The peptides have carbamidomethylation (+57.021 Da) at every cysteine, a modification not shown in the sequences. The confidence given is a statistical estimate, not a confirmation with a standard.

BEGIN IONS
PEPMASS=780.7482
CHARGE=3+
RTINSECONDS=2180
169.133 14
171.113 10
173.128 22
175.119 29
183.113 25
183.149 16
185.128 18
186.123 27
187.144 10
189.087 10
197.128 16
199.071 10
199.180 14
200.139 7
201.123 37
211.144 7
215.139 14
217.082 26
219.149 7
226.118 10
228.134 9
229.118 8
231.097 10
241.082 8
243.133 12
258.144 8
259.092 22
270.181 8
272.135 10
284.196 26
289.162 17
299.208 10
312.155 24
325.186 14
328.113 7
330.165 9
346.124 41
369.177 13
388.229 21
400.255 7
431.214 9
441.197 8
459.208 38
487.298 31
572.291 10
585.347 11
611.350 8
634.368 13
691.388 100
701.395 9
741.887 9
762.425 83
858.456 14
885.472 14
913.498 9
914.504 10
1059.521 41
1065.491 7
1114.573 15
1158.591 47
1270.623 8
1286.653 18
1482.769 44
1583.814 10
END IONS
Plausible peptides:
- ISEEIGKTPVQVN[Ammonia-loss]EAAGFVVNR: moderate
Ions assigned:
691.388 → y6+
762.425 → y7+
1158.591 → y11+
1482.769 → y14+
1059.521 → y10+
346.124 → SEE internal
459.208 → b4+
201.123 → b2+
487.298 → y4+
175.119 → y1+
186.123 → GK internal
217.082 → SE internal
183.113 → b2-H2O+
312.155 → b3-H2O+
259.092 → EE internal
173.128 → a2+
388.229 → y3+
1286.653 → y12+
289.162 → y2+
197.128 → PV internal
325.186 → PVQ internal
858.456 → b8+
215.139 → EI-CO internal
169.133 → PV-CO internal
634.368 → y5+
243.133 → EI internal
572.291 → b5+
1583.814 → y15+
272.135 → y2-NH3+
171.113 → IG internal
189.087 → SE-CO internal
231.097 → EE-CO internal
199.071 → SE-H2O internal
299.208 → IGK internal
330.165 → b3+
228.134 → VQ internal
741.887 → y14++
431.214 → a4+
241.082 → EE-H2O internal
441.197 → b4-H2O+
400.255 → IGKT internal
200.139 → VQ-CO internal
328.113 → SEE-H2O internal

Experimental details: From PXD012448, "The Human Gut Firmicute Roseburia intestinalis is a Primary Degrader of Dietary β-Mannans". Source organism: Roseburia intestinalis L1-82. Experimental condition: strain: L1-82; genome: PRJNA30005; medium: YCFA with 0.5% glucose; time: mid-exponential phase. enzyme=trypsin. Fragmentation by HCD; spectra measured on Q Exactive.